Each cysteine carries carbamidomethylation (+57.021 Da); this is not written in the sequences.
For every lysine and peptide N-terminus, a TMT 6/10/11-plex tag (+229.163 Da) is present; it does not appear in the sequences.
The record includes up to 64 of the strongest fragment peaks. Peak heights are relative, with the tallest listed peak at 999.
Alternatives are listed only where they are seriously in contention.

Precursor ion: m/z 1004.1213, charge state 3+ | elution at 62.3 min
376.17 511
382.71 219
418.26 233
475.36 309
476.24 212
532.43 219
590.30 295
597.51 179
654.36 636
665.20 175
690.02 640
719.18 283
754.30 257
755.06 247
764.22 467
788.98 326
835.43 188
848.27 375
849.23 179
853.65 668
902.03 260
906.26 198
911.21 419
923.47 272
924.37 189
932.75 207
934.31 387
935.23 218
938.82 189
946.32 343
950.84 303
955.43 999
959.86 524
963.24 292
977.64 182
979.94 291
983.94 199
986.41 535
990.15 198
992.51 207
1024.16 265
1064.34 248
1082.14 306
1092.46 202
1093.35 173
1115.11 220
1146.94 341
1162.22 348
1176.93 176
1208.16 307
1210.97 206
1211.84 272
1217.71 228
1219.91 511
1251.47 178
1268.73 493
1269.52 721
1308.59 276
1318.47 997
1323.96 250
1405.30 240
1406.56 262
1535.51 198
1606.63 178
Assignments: 376.17 = y1+; 382.71 = b5++; 418.26 = b6++; 475.36 = y2+; 532.43 = b8++; 590.30 = y3+; 654.36 = b10++; 665.20 = b4+; 690.02 = b11++; 719.18 = y4+; 754.30 = b12++; 764.22 = b5+; 788.98 = b13-H3PO4++; 835.43 = b6+; 848.27 = y5+; 849.23 = y5+ 13C; 853.65 = b14-H3PO4++; 911.21 = b15-H3PO4++; 934.31 = b7+; 935.23 = b7+ 13C; 950.84 = b15-H2O++; 959.86 = b15++; 963.24 = y6+; 1024.16 = b16++; 1082.14 = b17++; 1092.46 = y7+; 1093.35 = y7+ 13C; 1146.94 = b18++; 1162.22 = b19-H3PO4++; 1210.97 = b19++; 1219.91 = b20-H3PO4++; 1268.73 = b20++ or b21-H3PO4++
Candidate sequences:
1. GQHLVAVEEDAES(+79.97)EDEDEEDVK (99%)
Modified residues: phosphorylation on S13 | Calculated monoisotopic mass: 3009.3382 Da | Mass error: +1.3 ppm | Bond coverage: 15 of 21 | Species: Mus musculus | Measured neutral mass: 3009.342 Da | Peptide ends: one end was not made by the enzyme | Residues whose order the peaks leave open: G1-L4, E9-D10, S13-D15

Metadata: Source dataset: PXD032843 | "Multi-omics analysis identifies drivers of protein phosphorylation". Sample species: Mus musculus. The study asks which genetic factors drive protein phosphorylation across genetically diverse mice. Heart, kidney and liver from one male and one female mouse of each of 58 Collaborative Cross strains were profiled for proteins, phosphopeptides and transcripts. Phosphorylation QTL were mapped and mediation analysis identified kinases and other regulators. Each run is a TMT multiplex of many mice. Experimental condition: strain: Collaborative Cross strains (mixed in multiplex); material: liver; treatment: fasted 6 hours; extract: Fe-NTA phosphopeptide enrichment; multiplexed samples: male and female mice of 58 Collaborative Cross strains plus pooled reference. Peptides were generated by digestion with trypsin. Fragment ions were generated by CID. The fragment scans are low resolution (about ±0.5 m/z).